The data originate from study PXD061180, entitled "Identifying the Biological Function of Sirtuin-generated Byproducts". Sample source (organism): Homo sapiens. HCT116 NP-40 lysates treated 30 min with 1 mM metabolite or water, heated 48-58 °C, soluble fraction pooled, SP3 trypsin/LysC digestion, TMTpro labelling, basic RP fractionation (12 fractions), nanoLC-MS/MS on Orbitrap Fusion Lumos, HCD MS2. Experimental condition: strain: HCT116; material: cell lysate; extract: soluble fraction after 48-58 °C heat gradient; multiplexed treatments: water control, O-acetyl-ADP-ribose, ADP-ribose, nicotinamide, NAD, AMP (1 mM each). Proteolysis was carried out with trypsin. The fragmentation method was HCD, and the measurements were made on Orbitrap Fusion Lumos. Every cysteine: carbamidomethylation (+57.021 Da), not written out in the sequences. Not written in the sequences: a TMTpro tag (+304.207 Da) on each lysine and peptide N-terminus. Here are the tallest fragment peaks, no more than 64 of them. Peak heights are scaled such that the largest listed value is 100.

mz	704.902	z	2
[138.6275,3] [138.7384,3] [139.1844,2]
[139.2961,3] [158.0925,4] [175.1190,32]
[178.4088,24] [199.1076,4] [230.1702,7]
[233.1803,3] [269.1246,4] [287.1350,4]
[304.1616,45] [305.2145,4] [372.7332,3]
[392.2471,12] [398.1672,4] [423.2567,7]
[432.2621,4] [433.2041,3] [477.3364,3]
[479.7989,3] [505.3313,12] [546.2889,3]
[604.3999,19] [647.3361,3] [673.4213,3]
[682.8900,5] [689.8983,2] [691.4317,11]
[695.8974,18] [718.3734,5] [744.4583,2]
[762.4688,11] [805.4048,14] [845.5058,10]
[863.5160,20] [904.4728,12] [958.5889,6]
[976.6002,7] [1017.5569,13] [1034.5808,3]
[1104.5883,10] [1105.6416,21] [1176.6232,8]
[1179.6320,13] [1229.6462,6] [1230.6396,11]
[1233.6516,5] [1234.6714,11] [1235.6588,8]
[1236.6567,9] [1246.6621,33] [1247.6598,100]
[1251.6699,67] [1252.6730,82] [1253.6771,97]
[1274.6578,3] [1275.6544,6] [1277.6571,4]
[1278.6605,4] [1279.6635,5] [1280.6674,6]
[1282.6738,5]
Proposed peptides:
1. SLVSATLEER (confidence 99%)
Mods: only the fixed ones
Formula: C54[13C]7H106N14[15N]2O21
Calculated mass: 1407.7894 Da
Intensity explained: 34%
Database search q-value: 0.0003
From protein: Biliverdin reductase A (BLVRA, P53004)
Residues: 184-193
Measured neutral mass: 1407.789 Da
Specificity: one end was not made by the enzyme
Marked peaks:
y1 175.1190
y2 304.1616
y3 433.2041
y4 546.2889
y5 647.3361
y6 718.3734
y7 805.4048
y8 904.4728
y9 1017.5569
b1 392.2471
b2 505.3313
b3 604.3999
b4 691.4317
b5 762.4688
b6 863.5160
b7 976.6002
b8 1105.6416
y1-NH3 158.0925
y2-NH3 287.1350
b4-H2O 673.4213
b5-H2O 744.4583
b6-H2O 845.5058
b7-H2O 958.5889
a2 477.3364
parent-H2O++ 695.8974
tag ion 305.2145